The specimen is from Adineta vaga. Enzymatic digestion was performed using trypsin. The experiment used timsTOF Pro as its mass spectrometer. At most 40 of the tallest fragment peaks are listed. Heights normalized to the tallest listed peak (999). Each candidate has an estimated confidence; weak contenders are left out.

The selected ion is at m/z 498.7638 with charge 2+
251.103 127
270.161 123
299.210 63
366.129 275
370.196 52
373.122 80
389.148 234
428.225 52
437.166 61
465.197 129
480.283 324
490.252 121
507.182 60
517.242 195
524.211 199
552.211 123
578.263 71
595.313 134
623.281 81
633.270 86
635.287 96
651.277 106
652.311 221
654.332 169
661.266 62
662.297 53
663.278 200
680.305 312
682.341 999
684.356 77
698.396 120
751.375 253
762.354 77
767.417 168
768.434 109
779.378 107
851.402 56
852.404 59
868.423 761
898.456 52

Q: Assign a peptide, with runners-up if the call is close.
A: KWSDYVAK [99%]

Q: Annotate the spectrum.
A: 299.21 (y3-H2O); 366.13 (SDY internal); 389.15 (WSD internal); 465.20 (SDYV internal); 480.28 (y4); 490.25 (precursor-NH3(2+)); 517.24 (b4); 552.21 (WSDY internal); 595.31 (y5); 652.31 (a5); 662.30 (b5-H2O); 663.28 (b5-NH3); 680.31 (b5); 682.34 (y6); 751.38 (a6); 762.35 (b6-NH3); 779.38 (b6); 851.40 (y7-NH3); 852.40 (y7-NH3+i); 868.42 (y7)

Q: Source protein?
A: Uncharacterized protein (EDS130_LOCUS6748, A0A813UCD2, Adineta ricciae), residues 70 to 77 (not unique: other genes encoding it, 7).